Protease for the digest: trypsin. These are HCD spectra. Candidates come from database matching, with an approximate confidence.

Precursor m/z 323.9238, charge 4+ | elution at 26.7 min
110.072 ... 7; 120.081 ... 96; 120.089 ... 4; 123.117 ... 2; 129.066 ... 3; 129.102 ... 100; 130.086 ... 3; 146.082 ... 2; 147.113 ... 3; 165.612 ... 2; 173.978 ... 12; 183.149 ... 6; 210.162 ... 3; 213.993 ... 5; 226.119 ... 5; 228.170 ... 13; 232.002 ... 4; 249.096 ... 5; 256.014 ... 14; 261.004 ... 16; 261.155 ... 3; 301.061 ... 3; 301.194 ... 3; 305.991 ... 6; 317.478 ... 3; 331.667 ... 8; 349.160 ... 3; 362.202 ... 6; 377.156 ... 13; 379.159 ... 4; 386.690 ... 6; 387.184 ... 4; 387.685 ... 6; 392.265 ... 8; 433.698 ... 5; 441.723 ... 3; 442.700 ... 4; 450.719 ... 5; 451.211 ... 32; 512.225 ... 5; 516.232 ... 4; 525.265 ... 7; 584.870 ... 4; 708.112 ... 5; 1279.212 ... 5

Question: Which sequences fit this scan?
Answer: KVFQQHYTNK [0.99]

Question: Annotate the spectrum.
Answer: {"H immonium": 110.072, "F immonium": 120.081, "y(1)-H2O": 129.102, "y(1)-NH3": 130.086, "y(1)": 147.113, "b(2)-H2O": 210.162, "b(2)": 228.170, "y(2)": 261.155, "y(5)++": 331.667, "y(3)": 362.202, "YTN internal": 379.159, "y(6)-H2O++": 386.690, "y(6)-NH3++": 387.184, "y(7)-H2O++": 450.719, "y(7)-NH3++": 451.211, "y(4)": 525.265}

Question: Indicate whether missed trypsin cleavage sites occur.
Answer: 1 (after K1).

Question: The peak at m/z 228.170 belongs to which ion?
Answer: m/z 228.170, ion b(2), the first 2 residues (KV), charge 1+.